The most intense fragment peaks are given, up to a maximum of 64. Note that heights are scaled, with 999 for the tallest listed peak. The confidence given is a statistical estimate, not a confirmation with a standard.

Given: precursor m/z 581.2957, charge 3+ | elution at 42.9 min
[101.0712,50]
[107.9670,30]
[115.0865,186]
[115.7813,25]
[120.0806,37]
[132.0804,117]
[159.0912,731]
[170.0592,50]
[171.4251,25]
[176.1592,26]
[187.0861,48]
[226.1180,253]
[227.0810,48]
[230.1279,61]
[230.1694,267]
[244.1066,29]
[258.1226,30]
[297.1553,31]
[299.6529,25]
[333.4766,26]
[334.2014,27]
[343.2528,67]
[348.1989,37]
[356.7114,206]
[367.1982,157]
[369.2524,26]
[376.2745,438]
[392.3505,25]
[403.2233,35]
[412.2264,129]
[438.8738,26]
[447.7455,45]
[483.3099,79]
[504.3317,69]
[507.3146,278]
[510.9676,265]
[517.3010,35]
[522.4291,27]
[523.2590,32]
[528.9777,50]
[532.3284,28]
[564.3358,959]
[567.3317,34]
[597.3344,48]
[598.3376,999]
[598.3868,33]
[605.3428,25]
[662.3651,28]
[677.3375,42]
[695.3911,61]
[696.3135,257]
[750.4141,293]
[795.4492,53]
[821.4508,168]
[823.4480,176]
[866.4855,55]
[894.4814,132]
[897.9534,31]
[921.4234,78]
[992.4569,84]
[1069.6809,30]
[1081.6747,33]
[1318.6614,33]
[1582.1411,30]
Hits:
1. (+229.16)-LAS(+79.97)DPQAWGMK(+229.16), very high
Calculated monoisotopic mass: 1740.8676 Da
Error: -1.3 ppm
Intensity explained: 72%
Bond coverage: 7 of 10
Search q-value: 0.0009
From protein: Sodium/hydrogen exchanger 1 (slc9a1a, A0AC58HI64)
Organism: Danio rerio
Stretches of unproven order: A2-D4, P5-Q6
Ions assigned: 101.0712 [imm(Q)] | 159.0912 [imm(W)] | 226.1180 [PQ internal] | 230.1279 [AW-CO internal] | 230.1694 [intact tag] | 244.1066 [WG internal] | 258.1226 [AW internal] | 297.1553 [PQA internal] | 343.2528 [b1] | 367.1982 [y4-NH3²⁺] | 376.2745 [y1] | 483.3099 [b3-H3PO4] | 507.3146 [y2] | 564.3358 [y3] | 598.3376 [b4-H3PO4] | 695.3911 [b5-H3PO4] | 696.3135 [b4] | 750.4141 [y4] | 821.4508 [y5] | 823.4480 [b6-H3PO4] | 894.4814 [b7-H3PO4] | 921.4234 [b6] | 992.4569 [b7]

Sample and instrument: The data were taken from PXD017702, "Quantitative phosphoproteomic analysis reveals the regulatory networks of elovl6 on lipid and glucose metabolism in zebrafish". The biological source of the sample is Danio rerio. Conditions of this sample: material: liver; extract: IMAC phosphopeptide enrichment; tmt mix: wild type and elovl6 knockout livers. The digesting enzyme was trypsin. MS/MS on Q Exactive Plus, fragmentation by HCD.